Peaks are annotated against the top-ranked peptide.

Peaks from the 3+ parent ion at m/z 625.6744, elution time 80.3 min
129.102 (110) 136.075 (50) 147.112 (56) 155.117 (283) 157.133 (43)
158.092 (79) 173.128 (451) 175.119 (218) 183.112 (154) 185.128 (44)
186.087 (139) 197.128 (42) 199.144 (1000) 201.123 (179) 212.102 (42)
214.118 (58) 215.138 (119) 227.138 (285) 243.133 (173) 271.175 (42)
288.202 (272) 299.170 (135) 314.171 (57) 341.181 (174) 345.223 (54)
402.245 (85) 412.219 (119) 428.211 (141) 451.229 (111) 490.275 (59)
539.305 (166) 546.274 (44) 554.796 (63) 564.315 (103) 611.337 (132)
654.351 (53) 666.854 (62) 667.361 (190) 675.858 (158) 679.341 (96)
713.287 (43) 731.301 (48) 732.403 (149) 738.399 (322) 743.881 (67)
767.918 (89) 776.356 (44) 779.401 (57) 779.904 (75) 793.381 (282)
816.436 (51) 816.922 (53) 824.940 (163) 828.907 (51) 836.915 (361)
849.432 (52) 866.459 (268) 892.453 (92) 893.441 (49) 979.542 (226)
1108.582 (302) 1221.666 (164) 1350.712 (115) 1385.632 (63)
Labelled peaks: y1 +R 175.119, y2 +L 288.202, y3 +N 402.245, y4 +H 539.305, y5 +Q 667.361, y6 +A 738.399, y7 +Q 866.459, y8 +L 979.542, y8^2 490.275, y9 +E 1108.582, y9^2 554.796, y10 +I 1221.666, y10^2 611.337, y11 +E 1350.712, y11^2 675.858, y12^2 +L 732.403, y13^2 +A 767.918, y14^2 +N 824.940, b2 +[Delta:H(2)C(2)]-TV 227.138, b3 +N 341.181, b4 +A 412.219, b6 +LE 654.351, y1-NH3 158.092, y2-NH3 271.175, y7-NH3 849.432, y11-H2O^2 666.854, a2 199.144, internal-AL-CO 157.133, internal-AL 185.128, internal-NA 186.087, internal-VN 214.118, internal-LE-CO 215.138, internal-LE 243.133, internal-NAL 299.170, internal-ALE 314.171, internal-NALE 428.211
Match: [Delta:H(2)C(2)]-TVNALEIELQAQHNLR
Reliability: medium, 80%
Alternative assignments: none in contention
Measured neutral mass: 1874.001 Da

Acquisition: This one is from Homo sapiens. Peptides were produced with trypsin as the protease. Fragmentation by HCD; spectra measured on Q Exactive.